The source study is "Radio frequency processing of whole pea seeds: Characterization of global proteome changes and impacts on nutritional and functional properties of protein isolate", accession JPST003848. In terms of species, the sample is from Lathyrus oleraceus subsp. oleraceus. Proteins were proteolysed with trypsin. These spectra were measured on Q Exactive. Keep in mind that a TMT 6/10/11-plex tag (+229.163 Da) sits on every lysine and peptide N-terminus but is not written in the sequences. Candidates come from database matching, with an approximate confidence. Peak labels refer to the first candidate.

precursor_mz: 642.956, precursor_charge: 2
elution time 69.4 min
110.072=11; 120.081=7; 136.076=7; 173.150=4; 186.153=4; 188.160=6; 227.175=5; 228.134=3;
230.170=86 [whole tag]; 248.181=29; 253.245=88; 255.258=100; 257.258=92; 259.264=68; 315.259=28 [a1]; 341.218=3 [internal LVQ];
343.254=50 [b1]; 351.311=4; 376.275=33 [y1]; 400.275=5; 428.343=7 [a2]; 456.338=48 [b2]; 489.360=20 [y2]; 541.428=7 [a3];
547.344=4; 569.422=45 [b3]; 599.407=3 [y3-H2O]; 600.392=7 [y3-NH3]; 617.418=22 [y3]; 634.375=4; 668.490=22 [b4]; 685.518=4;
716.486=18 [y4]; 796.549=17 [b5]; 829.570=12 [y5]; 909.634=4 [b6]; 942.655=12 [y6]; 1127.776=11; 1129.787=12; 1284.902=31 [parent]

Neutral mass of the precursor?
Subtract 1.00728 from the m/z and multiply the result by 2: 1283.897 Da.

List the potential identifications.
#1 LLLVQIK [0.99]

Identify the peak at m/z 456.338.
m/z: 456.338 | Ion: b2 | Description: the first 2 residues (LL), charge 1+

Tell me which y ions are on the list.
y1, y2, y3, y4, y5 and y6.

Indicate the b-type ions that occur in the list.
b1, b2, b3, b4, b5 and b6.